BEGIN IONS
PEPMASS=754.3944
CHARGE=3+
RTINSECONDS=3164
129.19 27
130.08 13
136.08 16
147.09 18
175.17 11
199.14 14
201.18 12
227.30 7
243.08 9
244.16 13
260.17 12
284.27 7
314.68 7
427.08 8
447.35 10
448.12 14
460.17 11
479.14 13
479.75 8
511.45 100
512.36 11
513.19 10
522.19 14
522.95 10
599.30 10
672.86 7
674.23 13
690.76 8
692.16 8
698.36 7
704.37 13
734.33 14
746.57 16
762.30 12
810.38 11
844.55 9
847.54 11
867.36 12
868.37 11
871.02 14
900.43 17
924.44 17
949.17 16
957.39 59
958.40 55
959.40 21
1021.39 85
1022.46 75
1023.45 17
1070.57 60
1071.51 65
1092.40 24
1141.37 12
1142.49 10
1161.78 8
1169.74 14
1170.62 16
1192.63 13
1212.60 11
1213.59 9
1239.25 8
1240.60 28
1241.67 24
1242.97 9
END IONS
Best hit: IISREVSDGIVAPGYEDEALK, 0.99
Elemental formula: C99H161N25O35
Precursor error: +1.2 ppm
Matched intensity: 46%
Bond coverage: 14 of 20
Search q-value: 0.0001
Stretches of unproven order: S3-E5, S7-D8, E16-D17, E18-A19
Identified fragments: y1 +K = 147.09, y2 +L = 260.17, y4 +EA = 460.17, y6 +ED = 704.37, y7 +Y = 867.36, y8 +G = 924.44, y9 +P = 1021.39, y9^2+ = 511.45, y10 +A = 1092.40, b2 +II = 227.30, b5 +SRE = 599.30, b6 +V = 698.36, b8 +SD = 900.43, b9 +G = 957.39, b9^2+ = 479.14, b10 +I = 1070.57, b11 +V = 1169.74, b12 +A = 1240.60, y2-NH3 = 243.08, a2 = 199.14, immonium Y = 136.08, b12 isotope = 1241.67

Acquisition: The sample comes from Xenopus laevis. Sample conditions: material: egg extract; extract: biotinylated H3.3 N-terminal tail peptide pull-down, streptavidin beads. Digestion: trypsin. Run on Orbitrap Fusion, fragmented with HCD. Fragment masses are of low resolution, good to about 0.5 m/z.